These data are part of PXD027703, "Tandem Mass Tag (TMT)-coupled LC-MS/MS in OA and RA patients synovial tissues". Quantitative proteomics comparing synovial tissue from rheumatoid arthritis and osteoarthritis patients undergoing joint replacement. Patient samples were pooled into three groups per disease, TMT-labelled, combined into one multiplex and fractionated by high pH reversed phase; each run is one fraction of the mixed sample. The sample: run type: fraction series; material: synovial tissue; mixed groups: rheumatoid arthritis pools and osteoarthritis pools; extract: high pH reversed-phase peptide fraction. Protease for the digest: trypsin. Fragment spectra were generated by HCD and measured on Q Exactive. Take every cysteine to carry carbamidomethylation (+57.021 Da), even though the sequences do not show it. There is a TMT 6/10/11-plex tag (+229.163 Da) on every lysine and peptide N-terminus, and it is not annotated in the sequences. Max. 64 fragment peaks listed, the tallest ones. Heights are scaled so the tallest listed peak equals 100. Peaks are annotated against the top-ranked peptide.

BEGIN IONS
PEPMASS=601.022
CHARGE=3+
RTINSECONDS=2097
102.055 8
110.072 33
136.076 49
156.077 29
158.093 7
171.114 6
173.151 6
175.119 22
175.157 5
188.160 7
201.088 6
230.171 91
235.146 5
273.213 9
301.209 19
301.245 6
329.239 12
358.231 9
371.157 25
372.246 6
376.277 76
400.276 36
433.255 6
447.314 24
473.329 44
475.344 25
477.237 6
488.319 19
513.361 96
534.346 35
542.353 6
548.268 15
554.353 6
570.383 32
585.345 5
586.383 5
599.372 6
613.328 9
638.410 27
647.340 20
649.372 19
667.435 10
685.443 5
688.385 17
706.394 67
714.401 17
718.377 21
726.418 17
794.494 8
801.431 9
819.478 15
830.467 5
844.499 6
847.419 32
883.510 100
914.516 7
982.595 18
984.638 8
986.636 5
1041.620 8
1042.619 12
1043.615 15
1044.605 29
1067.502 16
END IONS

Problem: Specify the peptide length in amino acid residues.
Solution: 14 residues in total.

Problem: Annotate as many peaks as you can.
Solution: 230.171 intact tag, 273.213 a1, 301.209 b1, 371.157 int(PTGD), 376.277 y1, 400.276 b2, 447.314 y2, 513.361 b3, 534.346 y3, 649.372 y4, 688.385 y5-H2O, 706.394 y5, 819.478 y6, 883.510 b7

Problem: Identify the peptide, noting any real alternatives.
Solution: AVLPTGDVIGDSAK
Probability: 99%
Runners-up: none close

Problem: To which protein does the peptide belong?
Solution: Alpha-2-macroglobulin (A2M, P01023), residues 544 to 557.